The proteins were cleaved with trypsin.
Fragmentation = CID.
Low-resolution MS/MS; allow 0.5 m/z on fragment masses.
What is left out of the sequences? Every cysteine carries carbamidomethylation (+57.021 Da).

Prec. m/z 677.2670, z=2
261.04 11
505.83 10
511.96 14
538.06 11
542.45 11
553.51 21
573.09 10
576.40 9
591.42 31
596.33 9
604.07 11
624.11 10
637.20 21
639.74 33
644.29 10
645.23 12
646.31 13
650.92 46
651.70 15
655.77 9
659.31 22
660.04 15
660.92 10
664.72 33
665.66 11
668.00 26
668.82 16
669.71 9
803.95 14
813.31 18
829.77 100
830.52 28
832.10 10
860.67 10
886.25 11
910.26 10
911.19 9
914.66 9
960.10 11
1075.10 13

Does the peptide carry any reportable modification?
Yes, the peptide has oxidation on M6.

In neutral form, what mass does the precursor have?
The expression (m/z − 1.00728) × 2 evaluates to 1352.519 Da.

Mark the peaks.
538.06: y4 | 650.92: b6-H2O | 832.10: y6 | 960.10: y8 | 1075.10: y9

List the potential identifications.
YDDGAM(ox)FFDEK
Conf.: 98%

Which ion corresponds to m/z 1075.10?
Ion y9 is the peak at m/z 1075.10: the last 9 residues (DGAMFFDEK), charge 1+.